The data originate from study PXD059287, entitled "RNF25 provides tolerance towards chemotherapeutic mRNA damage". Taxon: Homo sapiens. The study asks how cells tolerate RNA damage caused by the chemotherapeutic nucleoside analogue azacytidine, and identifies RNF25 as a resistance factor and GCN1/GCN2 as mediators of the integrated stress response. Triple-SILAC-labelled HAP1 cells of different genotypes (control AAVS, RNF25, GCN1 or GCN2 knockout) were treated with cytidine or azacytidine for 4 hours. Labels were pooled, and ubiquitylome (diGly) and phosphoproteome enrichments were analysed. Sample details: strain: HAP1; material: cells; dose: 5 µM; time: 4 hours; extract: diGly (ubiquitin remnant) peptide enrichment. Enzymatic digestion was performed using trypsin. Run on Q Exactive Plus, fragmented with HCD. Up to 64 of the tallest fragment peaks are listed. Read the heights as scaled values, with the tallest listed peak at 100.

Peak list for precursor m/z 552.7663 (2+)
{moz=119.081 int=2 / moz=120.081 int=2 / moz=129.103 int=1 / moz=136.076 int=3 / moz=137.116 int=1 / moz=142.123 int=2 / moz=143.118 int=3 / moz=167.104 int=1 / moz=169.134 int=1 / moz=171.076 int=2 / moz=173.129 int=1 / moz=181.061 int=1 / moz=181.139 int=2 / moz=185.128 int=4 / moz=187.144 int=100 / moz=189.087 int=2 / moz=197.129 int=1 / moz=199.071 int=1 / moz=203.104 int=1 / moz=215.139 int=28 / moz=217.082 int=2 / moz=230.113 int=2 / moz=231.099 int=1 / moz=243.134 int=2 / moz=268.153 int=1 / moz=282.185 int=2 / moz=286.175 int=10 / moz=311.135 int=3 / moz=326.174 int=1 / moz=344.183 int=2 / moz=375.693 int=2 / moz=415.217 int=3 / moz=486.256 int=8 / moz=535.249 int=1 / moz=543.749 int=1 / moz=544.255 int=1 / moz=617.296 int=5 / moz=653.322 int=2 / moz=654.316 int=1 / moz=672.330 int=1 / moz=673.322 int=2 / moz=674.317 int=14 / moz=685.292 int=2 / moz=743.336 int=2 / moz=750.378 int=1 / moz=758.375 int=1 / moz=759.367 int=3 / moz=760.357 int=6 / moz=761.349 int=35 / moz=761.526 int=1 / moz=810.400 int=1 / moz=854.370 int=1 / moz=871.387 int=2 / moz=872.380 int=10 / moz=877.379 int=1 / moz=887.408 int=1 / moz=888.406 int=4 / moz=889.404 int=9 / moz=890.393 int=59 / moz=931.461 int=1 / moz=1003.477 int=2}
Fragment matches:
a_2	187.144
y_8	890.393
y_7	761.349
b_2	215.139
y_6	674.317
y_8-H2O	872.380
y_2	286.175
y_4	486.256
y_5	617.296
y_1	185.128
y_3	415.217
b_3	344.183
internal LE	243.134
y_9	1003.477
internal ES	217.082
internal ES-CO	189.087
y_7-H2O	743.336
internal ES-H2O	199.071
internal ET-CO	203.104
b_2-H2O	197.129
internal ET	231.099
p-NH3^2	544.255
b_3-H2O	326.174
Candidates, best first:
- TLESGMAETR[+10.0083], very strong
PTMs: a heavy SILAC label on R10 | Formula: C37[13C]6H75N9[15N]4O18S | Precursor mass error: +2.2 ppm | Cleavages seen: 9 of 9 | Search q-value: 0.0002 | Source protein: Cationic amino acid transporter 3 (SLC7A3, Q8WY07) | Residues: 18-27 | Species: Homo sapiens | Precursor neutral mass: 1103.518 Da